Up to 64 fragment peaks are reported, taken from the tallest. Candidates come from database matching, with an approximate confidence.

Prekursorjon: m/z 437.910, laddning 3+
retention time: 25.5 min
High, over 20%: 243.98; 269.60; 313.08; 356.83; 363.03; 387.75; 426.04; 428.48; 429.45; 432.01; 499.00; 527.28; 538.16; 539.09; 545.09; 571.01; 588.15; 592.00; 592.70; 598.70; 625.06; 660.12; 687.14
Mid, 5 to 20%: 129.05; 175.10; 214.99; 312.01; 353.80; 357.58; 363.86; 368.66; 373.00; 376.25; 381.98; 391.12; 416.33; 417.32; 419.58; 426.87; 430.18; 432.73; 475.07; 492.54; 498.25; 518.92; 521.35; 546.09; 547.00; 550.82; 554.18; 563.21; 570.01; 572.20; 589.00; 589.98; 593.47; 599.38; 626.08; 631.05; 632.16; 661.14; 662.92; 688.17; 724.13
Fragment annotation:
ion	m/z
y(1) +R	175.10
y(2) +H	312.01
y(4) +PE	538.16
y(4)++	269.60
y(5) +S	625.06
y(5)++	313.08
y(6) +V	724.13
y(6)++	363.03
y(10)++	518.92
y(11)++ +F	592.70
b(5)	475.07
b(6) +I	588.15
b(7) +V	687.14
b(8)++ +S	387.75
parent-H2O+++	432.01
y(4) isotope	539.09
b(6) isotope	589.00
y(5) isotope	626.08
b(7) isotope	688.17
Best match: KFGAAIVSPEHR
Confidence: high
Other possibilities: none
Calculated mass: 1310.7095 Da; Bonds covered: 8 of 11

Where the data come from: The digesting enzyme was trypsin. Peptide fragmentation: CID. Expect fragment mass errors of up to 0.5 m/z.